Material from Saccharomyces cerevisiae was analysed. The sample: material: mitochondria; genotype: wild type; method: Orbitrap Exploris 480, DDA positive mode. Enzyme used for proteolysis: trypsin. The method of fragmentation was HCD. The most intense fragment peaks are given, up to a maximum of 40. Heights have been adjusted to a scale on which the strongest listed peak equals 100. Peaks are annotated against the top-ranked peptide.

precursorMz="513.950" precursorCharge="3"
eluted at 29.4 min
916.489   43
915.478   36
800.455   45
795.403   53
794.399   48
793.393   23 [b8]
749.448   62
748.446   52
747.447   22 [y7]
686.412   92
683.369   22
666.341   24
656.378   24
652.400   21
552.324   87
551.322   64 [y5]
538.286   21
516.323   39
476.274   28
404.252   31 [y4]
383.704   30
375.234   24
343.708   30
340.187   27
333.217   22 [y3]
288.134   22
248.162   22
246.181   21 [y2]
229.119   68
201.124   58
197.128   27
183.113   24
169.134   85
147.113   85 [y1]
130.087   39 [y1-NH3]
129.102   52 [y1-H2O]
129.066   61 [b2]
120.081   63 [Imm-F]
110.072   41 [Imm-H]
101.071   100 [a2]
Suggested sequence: AGQTHLGQPVFASVK
Reliability: confident
Modified residues: none
Molecular formula: C69H110N20O20
Backbone bonds with an ion: 7 of 14
Protein: Succinate--CoA ligase [ADP-forming] subunit alpha, mitochondrial (LSC1, P53598)
Protein positions: 72-86
Species: Saccharomyces cerevisiae
Neutral mass: 1538.828 Da
Residues the ladder does not order: A1-G2, Q3-Q8, P9-V10